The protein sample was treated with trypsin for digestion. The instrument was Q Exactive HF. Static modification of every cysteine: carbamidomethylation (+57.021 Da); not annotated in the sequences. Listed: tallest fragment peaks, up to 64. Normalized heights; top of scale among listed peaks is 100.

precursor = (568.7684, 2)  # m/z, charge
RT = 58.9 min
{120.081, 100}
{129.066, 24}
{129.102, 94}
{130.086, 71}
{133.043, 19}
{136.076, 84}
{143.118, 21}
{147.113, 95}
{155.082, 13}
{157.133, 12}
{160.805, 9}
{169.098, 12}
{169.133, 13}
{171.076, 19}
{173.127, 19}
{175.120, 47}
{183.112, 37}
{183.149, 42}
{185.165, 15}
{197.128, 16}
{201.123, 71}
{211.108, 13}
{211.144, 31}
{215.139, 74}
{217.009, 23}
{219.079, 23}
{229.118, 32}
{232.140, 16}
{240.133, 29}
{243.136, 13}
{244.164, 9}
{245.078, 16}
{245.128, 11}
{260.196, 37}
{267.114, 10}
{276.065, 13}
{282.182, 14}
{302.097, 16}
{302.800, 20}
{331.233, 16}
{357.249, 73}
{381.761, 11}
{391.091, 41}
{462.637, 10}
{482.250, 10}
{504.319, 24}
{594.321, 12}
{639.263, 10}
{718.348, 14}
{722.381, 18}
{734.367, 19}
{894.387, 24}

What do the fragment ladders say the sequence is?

The precursor at m/z 568.7684 with charge 2+ has a neutral mass of 1135.522 Da.

y ions read from the C-terminal end; the starting point is water plus a proton (19.018):
y1 147.113: +128.095 = K
y2 260.196: +113.083 = L/I
y3 357.249: +97.053 = P
y4 504.319: +147.070 = F
y6 734.367: +230.048 = possibly D + D
y7 894.387: +160.020 = C(+57.02)
Subtract the last y ion from the whole peptide (MH+): 242.14 = a gap that could be E + L/I, or K + N

Partial sequence: <242.14>C<230.048>FPLK. Mass does not tell L from I, so L stands for either.

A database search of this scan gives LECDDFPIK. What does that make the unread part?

The gap of 242.14 is LE, calculated 242.127.
The gap of 230.048 is DD, calculated 230.054.
Total: 1135.522 Da calculated, 1135.522 Da from the precursor.

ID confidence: 99%
Peak annotations: 147.113 [y1] | 260.196 [y2] | 357.249 [y3] | 504.319 [y4] | 734.367 [y6] | 894.387 [y7] | 243.136 [b2] | 129.102 [y1-H2O] | 130.086 [y1-NH3] | 215.139 [a2] | 391.091 [int(CDD)] | 120.081 [immonium F] | 133.043 [immonium C(cam)]